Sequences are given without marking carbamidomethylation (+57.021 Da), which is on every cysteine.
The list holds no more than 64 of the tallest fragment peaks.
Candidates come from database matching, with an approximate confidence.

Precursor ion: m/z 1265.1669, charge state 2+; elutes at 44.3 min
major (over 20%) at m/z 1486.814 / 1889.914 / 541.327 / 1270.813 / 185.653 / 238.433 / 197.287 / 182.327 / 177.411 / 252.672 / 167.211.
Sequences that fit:
1) TALALAVNCEPENLEFIELGVVK (confidence 60%)
2) something else (confidence 40%)
Ion assignments: 541.327 b6, 1486.814 y13, 1889.914 y16

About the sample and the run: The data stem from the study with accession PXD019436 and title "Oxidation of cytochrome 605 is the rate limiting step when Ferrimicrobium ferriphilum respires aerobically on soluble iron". Derived from Ferrimicrobium acidiphilum DSM 19497. The sample: strain: DSM 19497; material: cells. Digest: trypsin. Recorded with HCD fragmentation (instrument: Orbitrap Fusion).